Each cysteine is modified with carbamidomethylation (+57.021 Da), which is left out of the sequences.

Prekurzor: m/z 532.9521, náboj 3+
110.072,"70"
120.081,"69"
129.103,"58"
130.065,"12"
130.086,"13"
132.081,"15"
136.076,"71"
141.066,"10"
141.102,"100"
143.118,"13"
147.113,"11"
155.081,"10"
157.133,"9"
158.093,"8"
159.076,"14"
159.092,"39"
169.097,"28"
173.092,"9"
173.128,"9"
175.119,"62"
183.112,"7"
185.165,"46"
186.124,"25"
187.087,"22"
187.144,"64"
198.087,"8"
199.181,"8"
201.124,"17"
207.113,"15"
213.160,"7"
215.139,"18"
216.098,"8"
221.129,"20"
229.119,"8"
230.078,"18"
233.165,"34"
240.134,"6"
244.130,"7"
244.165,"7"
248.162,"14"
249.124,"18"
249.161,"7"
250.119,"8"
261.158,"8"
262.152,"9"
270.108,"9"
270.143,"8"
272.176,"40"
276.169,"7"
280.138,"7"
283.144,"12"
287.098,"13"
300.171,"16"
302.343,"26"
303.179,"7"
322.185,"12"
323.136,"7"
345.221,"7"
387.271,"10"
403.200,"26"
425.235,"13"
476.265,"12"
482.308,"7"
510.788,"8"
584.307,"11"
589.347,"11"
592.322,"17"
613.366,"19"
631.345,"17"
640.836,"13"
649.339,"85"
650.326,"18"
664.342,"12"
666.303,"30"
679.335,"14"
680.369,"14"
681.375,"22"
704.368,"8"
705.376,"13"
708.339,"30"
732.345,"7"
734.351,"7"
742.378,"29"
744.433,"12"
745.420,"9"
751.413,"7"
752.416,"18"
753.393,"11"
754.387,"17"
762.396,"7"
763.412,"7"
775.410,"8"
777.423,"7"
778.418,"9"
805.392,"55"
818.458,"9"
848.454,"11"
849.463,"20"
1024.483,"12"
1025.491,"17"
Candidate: LWNYNHRPELVR
Probability: 0.99
Formula: C73H109N23O18
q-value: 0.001
Observed mass: 1595.834 Da
Residues whose order the peaks leave open: N5-R7, P8-E9, L10-V11
Explained peaks:
649.339: y10++
136.076: Imm-Y
110.072: Imm-H
175.119: y1
272.176: a2
159.092: Imm-W
742.378: y11++
613.366: y5
592.322: y9++
300.171: b2
640.836: y10-NH3++
387.271: y3
510.788: y8++
158.093: y1-NH3

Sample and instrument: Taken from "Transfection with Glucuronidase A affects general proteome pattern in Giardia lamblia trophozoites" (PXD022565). Species: Giardia duodenalis assemblage B. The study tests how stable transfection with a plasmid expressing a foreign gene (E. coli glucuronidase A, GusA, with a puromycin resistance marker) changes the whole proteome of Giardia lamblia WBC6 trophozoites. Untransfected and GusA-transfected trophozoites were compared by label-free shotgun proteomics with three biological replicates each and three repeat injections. Sample conditions: strain: WBC6; material: trophozoites; genotype: wild type (untransfected); medium: modified TYI-S-33. Protein digestion was performed with trypsin. Setup: Q Exactive HF, HCD.